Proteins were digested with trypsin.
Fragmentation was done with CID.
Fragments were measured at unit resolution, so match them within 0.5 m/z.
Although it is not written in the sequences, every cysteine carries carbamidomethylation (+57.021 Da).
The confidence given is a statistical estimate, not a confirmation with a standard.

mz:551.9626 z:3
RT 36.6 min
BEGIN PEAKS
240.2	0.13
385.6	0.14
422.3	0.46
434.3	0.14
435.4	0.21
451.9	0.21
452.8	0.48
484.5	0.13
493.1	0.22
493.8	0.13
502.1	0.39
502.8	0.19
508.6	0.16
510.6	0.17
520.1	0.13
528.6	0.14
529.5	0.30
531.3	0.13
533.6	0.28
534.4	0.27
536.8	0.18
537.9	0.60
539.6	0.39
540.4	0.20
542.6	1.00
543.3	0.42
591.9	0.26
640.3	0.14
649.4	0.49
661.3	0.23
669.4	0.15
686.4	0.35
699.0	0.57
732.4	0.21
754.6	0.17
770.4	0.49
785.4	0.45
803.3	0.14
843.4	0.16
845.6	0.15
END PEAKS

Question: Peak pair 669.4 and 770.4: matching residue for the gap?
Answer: Delta = 101.0; match: threonine (T) (residue mass 101.0).

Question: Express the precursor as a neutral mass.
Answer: Multiplying (m/z − 1.00728) by 3 gives a neutral mass of 1652.866 Da.

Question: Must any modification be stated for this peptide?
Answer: No, none to report.

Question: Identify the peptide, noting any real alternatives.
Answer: RIETGEVVTAQHWK
P(correct): 99%

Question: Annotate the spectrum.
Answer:
m/z 385.6: y10³⁺ or y6²⁺
m/z 435.4: y7²⁺
m/z 484.5: b9-H2O²⁺ or y8²⁺
m/z 661.3: b12²⁺
m/z 669.4: y5
m/z 686.4: b6
m/z 754.6: b13²⁺
m/z 770.4: y6
m/z 785.4: b7

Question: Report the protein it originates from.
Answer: Aminoglycoside phosphotransferase domain-containing protein (NWMN_1642, A0A0H3KDD1), residues 58 to 71.

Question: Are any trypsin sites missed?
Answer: Yes, 1: after R1.